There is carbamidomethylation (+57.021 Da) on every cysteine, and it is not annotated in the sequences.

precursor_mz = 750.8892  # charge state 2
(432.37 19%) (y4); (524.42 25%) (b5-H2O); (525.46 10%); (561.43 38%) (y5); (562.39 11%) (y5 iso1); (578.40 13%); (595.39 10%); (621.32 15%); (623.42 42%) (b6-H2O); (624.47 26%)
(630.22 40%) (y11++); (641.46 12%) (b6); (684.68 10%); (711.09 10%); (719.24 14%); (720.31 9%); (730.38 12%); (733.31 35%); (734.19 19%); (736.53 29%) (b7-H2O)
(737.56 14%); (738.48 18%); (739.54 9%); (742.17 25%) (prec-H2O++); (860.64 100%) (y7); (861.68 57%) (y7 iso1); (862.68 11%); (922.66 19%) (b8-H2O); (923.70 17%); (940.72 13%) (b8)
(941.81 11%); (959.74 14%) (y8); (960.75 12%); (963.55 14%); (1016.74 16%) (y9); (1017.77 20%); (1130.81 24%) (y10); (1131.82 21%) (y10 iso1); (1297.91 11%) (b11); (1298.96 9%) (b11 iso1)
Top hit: EIQNGVLWEVEGK, very strong, 99%
Monoisotopic mass: 1499.7620 Da
Error: +1.2 ppm
Matched intensity: 63%
Bond coverage: 8 of 12
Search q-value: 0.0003
Protein match: TCTP domain-containing protein (SELMODRAFT_161252, D8SHD6)
Location: 22-34
Measured neutral mass: 1499.764 Da

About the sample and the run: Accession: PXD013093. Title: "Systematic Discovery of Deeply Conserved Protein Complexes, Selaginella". The sample is from Selaginella moellendorffii. Experimental condition: run type: fraction series; material: green tissue; extract: native protein extract, size exclusion chromatography; fraction: SEC fraction 30. Proteins were cut into peptides with trypsin. Spectra from Orbitrap Fusion Lumos. The fragment scans are low resolution (about ±0.5 m/z).